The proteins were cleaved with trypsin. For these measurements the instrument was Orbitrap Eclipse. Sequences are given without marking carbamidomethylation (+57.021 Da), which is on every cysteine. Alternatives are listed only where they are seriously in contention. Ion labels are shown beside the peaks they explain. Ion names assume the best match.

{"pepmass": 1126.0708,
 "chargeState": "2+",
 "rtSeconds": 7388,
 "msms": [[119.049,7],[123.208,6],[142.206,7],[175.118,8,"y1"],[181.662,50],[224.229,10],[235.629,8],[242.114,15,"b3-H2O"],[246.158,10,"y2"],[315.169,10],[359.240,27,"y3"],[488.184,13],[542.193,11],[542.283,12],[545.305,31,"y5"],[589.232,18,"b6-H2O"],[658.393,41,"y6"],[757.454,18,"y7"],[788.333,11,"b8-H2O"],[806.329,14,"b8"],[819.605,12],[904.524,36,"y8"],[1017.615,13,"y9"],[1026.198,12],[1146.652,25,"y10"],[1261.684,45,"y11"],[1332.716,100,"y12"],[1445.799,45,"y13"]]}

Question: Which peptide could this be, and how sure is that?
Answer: ATSMSEAQLADEIFVIADLAR
Confidence: 0.99

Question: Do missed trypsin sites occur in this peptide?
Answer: The peptide contains none.

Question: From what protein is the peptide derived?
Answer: ESX-1 secretion-associated protein EspH (espH, O69732), residues 94 to 114.

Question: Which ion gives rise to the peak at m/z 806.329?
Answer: The ion b8 accounts for m/z 806.329: the first 8 residues (ATSMSEAQ), charge 1+.